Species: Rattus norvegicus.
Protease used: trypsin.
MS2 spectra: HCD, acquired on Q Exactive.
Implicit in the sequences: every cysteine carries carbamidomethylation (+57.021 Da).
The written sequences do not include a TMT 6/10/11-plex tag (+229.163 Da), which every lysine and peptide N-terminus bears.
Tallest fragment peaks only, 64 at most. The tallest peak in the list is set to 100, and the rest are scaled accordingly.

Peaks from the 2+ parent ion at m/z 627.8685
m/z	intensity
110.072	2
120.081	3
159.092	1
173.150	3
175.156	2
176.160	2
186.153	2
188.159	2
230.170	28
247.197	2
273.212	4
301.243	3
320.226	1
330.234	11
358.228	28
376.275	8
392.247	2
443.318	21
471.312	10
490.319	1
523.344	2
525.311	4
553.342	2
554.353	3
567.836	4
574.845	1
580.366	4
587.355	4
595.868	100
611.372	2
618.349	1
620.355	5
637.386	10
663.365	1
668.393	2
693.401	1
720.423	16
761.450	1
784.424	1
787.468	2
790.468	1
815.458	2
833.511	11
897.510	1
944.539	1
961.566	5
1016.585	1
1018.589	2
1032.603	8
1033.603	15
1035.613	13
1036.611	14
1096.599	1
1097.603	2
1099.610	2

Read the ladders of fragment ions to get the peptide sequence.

A neutral mass of 1253.722 Da follows from the precursor at m/z 627.8685 with charge 2+.

y ladder as read from the C-terminus, with water plus a proton (19.018) as the base:
y1 376.275: +357.257 = K(+229.16)
y2 523.344: +147.069 = F
y3 580.366: +57.022 = G
y4 637.386: +57.020 = G
y5 784.424: +147.038 = M(+15.99)
y6 897.510: +113.086 = L/I
Taking the last y ion from MH+ leaves 357.22 = Q with the terminal +229.16

For the b series, read from the N-terminus and start from a proton (1.007):
b1 358.228: +357.221 = Q with the terminal +229.16
b2 471.312: +113.084 = L/I
b3 618.349: +147.037 = M(+15.99)

The peptide that matches is QIM[Oxidation]GGFK, with a calculated mass of 1253.721 Da. Caveat: nothing in these steps tells L from I.

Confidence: 99%
Matched peaks: precursor-64^2+ at 595.868, b1 at 358.228, cleaved tag at 230.170, a2 at 443.318, y5-64 at 720.423, y6-64 at 833.511, a1 at 330.234, b2 at 471.312, y4 at 637.386, y1 at 376.275, y4-17 at 620.355, y3 at 580.366, b3-64 at 554.353, F immonium at 120.081, y2 at 523.344, b6-64 at 815.458, b5-64 at 668.393, b4-64 at 611.372, y5 at 784.424, y6 at 897.510, b3 at 618.349